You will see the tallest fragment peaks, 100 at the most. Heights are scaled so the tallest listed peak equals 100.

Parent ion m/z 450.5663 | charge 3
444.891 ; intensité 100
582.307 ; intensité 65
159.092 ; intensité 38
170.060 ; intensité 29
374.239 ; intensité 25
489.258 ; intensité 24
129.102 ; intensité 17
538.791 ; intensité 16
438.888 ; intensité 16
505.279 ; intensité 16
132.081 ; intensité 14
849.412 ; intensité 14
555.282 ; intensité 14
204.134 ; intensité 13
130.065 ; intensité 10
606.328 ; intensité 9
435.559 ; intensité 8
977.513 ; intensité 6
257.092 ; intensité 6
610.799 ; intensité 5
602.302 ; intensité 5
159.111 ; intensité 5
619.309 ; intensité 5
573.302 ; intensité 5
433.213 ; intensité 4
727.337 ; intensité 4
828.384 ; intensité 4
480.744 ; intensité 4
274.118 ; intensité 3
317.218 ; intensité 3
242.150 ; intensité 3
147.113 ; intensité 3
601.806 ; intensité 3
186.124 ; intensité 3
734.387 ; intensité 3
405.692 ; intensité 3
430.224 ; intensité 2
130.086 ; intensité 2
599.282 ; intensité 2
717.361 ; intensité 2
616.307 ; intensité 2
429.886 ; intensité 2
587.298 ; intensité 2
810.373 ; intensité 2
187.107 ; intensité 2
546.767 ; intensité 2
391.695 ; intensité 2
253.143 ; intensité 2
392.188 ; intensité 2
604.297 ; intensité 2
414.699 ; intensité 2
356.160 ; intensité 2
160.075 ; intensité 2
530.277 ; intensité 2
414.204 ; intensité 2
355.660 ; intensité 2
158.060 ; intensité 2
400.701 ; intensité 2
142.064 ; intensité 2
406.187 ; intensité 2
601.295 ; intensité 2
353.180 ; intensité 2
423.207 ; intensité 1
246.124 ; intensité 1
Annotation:
- 147.11: y1
- 204.13: y2
- 317.22: y3
- 159.11: y3++
- 374.24: y4
- 505.28: y5
- 253.14: y5++
- 606.33: y6
- 734.39: y7
- 849.41: y8
- 977.51: y9
- 489.26: y9++
- 538.79: y10++
- 582.31: y11++
- 274.12: b2
- 616.31: b5
- 423.21: b7++
- 129.10: y1-H2O
- 130.09: y1-NH3
- 186.12: y2-H2O
- 187.11: y2-NH3
- 717.36: y7-NH3
- 480.74: y9-NH3++
- 530.28: y10-NH3++
- 573.30: y11-H2O++
- 599.28: b5-NH3
- 727.34: b6-NH3
- 828.38: b7-NH3
- 414.20: b7-H2O++
- 414.70: b7-NH3++
- 246.12: a2
- 444.89: p-NH3+++
- 159.09: immonium W
Proposed sequence: WSVKDQTMGLGK (0.99)
Precursor mass error: -2.8 ppm
Matched intensity: 72%
Cleavages seen: 11 of 11
Precursor neutral mass: 1348.677 Da
Residues whose order the peaks leave open: none

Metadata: Species of origin: Homo sapiens. Proteins were cut into peptides with trypsin. Fragmentation = HCD.